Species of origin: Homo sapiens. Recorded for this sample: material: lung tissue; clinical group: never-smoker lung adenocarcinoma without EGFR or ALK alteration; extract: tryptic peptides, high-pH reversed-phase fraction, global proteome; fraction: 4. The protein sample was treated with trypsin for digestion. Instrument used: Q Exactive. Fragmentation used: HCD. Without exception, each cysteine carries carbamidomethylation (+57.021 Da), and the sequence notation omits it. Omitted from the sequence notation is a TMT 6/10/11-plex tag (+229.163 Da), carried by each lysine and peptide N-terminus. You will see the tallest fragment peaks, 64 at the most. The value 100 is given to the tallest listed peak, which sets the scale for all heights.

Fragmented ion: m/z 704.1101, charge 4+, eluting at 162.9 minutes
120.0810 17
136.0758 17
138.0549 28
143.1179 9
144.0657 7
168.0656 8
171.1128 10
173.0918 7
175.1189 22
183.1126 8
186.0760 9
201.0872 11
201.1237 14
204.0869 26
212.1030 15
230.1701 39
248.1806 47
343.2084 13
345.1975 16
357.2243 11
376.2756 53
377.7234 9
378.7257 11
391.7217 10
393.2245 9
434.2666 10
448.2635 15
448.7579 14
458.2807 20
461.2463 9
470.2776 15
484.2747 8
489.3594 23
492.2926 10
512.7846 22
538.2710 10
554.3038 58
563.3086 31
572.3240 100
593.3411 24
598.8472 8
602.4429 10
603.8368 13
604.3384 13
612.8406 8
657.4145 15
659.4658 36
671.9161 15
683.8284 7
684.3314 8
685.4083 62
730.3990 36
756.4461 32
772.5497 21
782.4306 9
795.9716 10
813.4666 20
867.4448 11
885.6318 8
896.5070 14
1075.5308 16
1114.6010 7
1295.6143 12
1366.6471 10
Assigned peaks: y1 +R (175.12), y3 +AF (393.22), y4 +V (492.29), y5 +T (593.34), y6 +H (730.40), b1 +D (345.20), b2 +L (458.28), b3 +N (572.32), b4 +L (685.41), b5 +A (756.45), b6 +G (813.47), b9 +TAE (1114.60), y9-CH4SO (1075.53), y11-CH4SO (1295.61), y12-CH4SO (1366.65), b7-H2O (896.51), a4 (657.41), F immonium (120.08), Y immonium (136.08), whole tag (230.17)
Peptide call: DLNLAGTAEVGLAGYFM[Oxidation]DHTVAFR
Confidence: 0.99
Modifications: oxidation on M17 | Share of listed intensity explained: 42% | From protein: Serine--tRNA ligase, mitochondrial (SARS2, Q9NP81) | Location: 293-316 | Precursor neutral mass: 2812.411 Da